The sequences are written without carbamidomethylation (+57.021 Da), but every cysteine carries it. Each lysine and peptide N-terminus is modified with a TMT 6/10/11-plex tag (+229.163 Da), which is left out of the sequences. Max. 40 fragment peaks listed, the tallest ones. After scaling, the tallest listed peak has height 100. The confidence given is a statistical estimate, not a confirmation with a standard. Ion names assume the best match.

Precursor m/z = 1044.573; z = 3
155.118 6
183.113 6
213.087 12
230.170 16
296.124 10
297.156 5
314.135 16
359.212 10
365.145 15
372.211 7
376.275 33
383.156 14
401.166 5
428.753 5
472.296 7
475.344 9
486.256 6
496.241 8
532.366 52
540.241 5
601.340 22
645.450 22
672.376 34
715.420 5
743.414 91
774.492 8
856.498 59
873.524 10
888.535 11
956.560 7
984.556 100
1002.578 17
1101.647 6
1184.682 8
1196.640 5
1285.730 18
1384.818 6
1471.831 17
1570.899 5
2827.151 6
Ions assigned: y1 = 376.275, y2 = 475.344, y3 = 532.366, y4 = 645.450, y5 = 774.492, y6 = 888.535, y7 = 1002.578, y8 = 1101.647, b1 = 359.212, b2 = 472.296, b3 = 601.340, b4 = 672.376, b5 = 743.414, b6 = 856.498, b7 = 984.556, b9 = 1196.640, y9-H2O = 1184.682, y10-CH4SO = 1285.730, y12-CH4SO = 1471.831, y13-CH4SO = 1570.899, a5 = 715.420, a7 = 956.560, int. PD = 213.087, int. PDT-H2O = 296.124, int. PDT = 314.135, int. PDTS = 401.166, intact tag = 230.170
First choice: ELEAAIQPDTSLVSVM[Oxidation]TVNNEIGVK (very high, 99%)
PTMs: oxidation on M16 | Molecular formula: C130[13C]8H233N31[15N]2O46S | Calculated monoisotopic mass: 3130.6837 Da | Intensity explained: 86% | Backbone bonds with an ion: 16 of 24 | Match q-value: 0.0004 | Source protein: Cysteine desulfurase (NFS1, Q9Y697) | Organism: Homo sapiens

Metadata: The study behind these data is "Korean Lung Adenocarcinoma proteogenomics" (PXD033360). The sample was obtained from Homo sapiens. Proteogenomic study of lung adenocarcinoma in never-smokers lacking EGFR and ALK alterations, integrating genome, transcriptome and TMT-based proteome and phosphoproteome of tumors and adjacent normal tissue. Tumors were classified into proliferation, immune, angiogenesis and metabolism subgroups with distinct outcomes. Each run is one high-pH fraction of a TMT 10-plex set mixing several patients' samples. Experimental condition: material: lung tissue; clinical group: never-smoker lung adenocarcinoma without EGFR or ALK alteration; extract: tryptic peptides, high-pH reversed-phase fraction, global proteome; fraction: 11. Protease: trypsin. The instrument was Q Exactive, and the fragmentation method was HCD.